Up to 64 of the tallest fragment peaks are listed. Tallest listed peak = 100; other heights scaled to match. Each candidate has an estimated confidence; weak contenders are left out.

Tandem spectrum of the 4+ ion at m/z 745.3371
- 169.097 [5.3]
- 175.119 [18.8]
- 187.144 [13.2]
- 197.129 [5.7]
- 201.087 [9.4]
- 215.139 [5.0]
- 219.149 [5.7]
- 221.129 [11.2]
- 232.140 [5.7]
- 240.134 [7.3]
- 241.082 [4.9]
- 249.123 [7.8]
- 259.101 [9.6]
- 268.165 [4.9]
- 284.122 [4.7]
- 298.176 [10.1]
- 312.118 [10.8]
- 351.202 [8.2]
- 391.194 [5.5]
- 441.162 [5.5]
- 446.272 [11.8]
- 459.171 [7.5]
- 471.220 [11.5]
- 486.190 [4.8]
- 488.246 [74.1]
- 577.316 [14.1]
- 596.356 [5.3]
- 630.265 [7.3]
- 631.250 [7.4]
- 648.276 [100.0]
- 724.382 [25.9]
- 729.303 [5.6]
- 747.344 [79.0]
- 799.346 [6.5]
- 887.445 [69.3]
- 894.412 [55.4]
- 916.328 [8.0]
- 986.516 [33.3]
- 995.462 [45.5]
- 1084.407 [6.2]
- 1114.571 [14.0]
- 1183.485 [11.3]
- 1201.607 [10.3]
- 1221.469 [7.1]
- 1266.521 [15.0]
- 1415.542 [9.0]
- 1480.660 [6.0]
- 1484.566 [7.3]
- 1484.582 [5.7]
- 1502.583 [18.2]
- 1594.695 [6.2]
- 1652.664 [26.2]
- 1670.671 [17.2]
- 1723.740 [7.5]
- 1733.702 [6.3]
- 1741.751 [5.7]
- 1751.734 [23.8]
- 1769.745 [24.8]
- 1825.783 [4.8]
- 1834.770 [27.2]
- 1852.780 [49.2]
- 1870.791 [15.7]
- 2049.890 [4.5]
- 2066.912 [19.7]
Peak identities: [(175.119, "y1"), (391.194, "y3"), (488.246, "y4"), (648.276, "y5"), (747.344, "y6"), (894.412, "y7"), (995.462, "y8"), (459.171, "b4"), (799.346, "b7"), (1221.469, "b10"), (1415.542, "b12"), (1502.583, "b13"), (1670.671, "b15"), (1769.745, "b16"), (1870.791, "b17"), (471.220, "y4-NH3"), (630.265, "y5-H2O"), (631.250, "y5-NH3"), (241.082, "b2-H2O"), (312.118, "b3-H2O"), (441.162, "b4-H2O"), (1484.582, "b13-H2O"), (1652.664, "b15-H2O"), (1751.734, "b16-H2O"), (1852.780, "b17-H2O"), (2066.912, "b19-H2O"), (1741.751, "a16"), (169.097, "int(PA)"), (187.144, "int(TI-CO)"), (197.129, "int(TI-H2O)"), (201.087, "int(EA)"), (215.139, "int(TI)"), (221.129, "int(TF-CO)"), (249.123, "int(TF)"), (268.165, "int(PAV)")]
Possible sequences:
#1 EEAEKPDFC[Carbamidomethyl]N[Deamidated]GHSPAVTITFVC[Carbamidomethyl]PSER | high, 95%
Modifications: carbamidomethylation on C9, deamidation on N10 and carbamidomethylation on C22; Molecular formula: C127H192N34O45S2; Intensity explained: 67%; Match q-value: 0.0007; Order taken from the database: E1-E4, K5-D7, F8-N10, G11-H12, P14-A15, S24-E25

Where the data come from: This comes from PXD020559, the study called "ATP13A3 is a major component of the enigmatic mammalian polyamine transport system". organism=Cricetulus griseus. The study asks why mutant Chinese hamster ovary cells (CHO-MG) take up less polyamine and resist the polyamine synthesis inhibitor MGBG. Label-free membrane proteomics compared four biological replicates each of wild-type CHO and CHO-MG cells, alongside genome sequencing and knockdown or complementation of ATP13A3. Recorded for this sample: strain: CHO cells; material: cells; extract: membrane fraction. The proteins were cleaved with trypsin. Data acquired on Q Exactive HF. Fragment peaks have been charge-reduced to 1+ wherever their charge could be determined.